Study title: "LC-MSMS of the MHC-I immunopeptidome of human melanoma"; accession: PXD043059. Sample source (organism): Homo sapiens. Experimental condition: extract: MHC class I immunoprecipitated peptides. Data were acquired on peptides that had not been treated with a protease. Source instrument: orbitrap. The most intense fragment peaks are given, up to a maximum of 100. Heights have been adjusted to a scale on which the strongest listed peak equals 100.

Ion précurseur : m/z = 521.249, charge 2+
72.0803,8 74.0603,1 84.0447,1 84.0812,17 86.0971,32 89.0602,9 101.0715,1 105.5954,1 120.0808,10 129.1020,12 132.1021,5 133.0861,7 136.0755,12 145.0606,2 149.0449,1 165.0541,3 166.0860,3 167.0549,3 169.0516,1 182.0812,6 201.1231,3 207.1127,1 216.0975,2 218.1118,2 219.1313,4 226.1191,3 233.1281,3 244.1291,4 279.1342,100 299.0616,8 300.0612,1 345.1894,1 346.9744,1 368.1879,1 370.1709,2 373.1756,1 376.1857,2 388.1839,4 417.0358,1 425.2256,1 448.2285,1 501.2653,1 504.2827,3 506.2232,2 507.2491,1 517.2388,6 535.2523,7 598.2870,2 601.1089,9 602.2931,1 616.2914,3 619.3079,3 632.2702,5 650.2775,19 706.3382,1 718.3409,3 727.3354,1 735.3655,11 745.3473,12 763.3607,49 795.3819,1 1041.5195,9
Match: GSDKFDLPY (99%)
Monoisotopic mass: 1040.4815 Da; Share of listed intensity explained: 71%; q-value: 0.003; Organism: Homo sapiens; Observed mass: 1040.483 Da
Assignments: 182.0812 [y1] | 279.1342 [y2] | 507.2491 [y4] | 145.0606 [b2] | 388.1839 [b4] | 535.2523 [b5] | 650.2775 [b6] | 763.3607 [b7] | 370.1709 [b4-H2O] | 517.2388 [b5-H2O] | 632.2702 [b6-H2O] | 745.3473 [b7-H2O] | 373.1756 [b7-H2O++] | 735.3655 [a7] | 244.1291 [internal DK] | 376.1857 [internal FDL] | 504.2827 [internal KFDL] | 506.2232 [internal DKFD] | 84.0812 [K-NH3 immonium] | 86.0971 [L/I immonium] | 120.0808 [F immonium] | 136.0755 [Y immonium]